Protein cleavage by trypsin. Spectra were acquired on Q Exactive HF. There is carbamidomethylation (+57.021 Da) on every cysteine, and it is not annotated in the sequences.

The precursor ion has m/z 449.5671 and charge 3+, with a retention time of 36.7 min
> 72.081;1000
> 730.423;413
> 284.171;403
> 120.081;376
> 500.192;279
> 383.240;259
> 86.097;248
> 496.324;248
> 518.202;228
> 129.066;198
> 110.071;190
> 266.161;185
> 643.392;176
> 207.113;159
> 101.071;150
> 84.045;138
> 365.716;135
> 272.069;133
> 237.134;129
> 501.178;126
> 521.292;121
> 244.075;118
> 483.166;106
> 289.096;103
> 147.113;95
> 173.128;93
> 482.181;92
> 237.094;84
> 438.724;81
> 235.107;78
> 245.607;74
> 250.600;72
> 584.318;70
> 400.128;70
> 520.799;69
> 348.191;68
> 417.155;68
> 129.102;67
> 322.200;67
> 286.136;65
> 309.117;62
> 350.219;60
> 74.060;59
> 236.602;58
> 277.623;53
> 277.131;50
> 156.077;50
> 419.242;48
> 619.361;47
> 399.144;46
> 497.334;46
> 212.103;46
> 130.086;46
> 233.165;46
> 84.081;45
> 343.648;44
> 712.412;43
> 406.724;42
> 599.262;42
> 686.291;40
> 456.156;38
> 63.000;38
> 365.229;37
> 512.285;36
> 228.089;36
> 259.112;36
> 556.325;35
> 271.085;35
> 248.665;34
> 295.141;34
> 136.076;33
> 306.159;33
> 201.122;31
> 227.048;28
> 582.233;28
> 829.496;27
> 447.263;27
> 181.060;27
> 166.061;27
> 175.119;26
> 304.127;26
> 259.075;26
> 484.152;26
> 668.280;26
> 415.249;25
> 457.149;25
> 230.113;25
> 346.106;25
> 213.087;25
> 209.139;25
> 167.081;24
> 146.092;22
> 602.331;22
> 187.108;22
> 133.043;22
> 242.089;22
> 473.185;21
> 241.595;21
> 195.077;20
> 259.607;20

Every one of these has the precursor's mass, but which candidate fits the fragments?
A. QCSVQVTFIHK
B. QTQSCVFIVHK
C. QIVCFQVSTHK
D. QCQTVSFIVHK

D.

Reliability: firm
Explained peaks: {"V immonium": 72.081, "y6": 730.423, "y2": 284.171, "F immonium": 120.081, "b4-H2O": 500.192, "y3": 383.240, "L/I immonium": 86.097, "y4": 496.324, "b4": 518.202, "H immonium": 110.071, "y2-H2O": 266.161, "y5": 643.392, "SF-CO internal": 207.113, "a1": 101.071, "Q-NH3 immonium": 84.045, "y6^2": 365.716, "b2-NH3": 272.069, "VH internal": 237.134, "b4-NH3": 501.178, "y9-NH3^2": 521.292, "b2": 289.096, "y1": 147.113, "TV-CO internal": 173.128, "SF internal": 235.107, "b3-NH3": 400.128, "y9-H2O^2": 520.799, "SFI internal": 348.191, "b3": 417.155, "y1-H2O": 129.102, "y5^2": 322.200, "IVH internal": 350.219, "y1^2": 74.060, "b3-H2O": 399.144, "QT-H2O internal": 212.103, "y1-NH3": 130.086, "K-NH3 immonium": 84.081, "y6-H2O": 712.412, "b5-H2O": 599.262, "b6-H2O": 686.291, "y3-H2O": 365.229, "b2-H2O": 271.085, "y4^2": 248.665, "TV internal": 201.122, "y7": 829.496, "y7^2": 415.249, "QT internal": 230.113, "VH-CO internal": 209.139, "VS internal": 187.108, "C(cam) immonium": 133.043}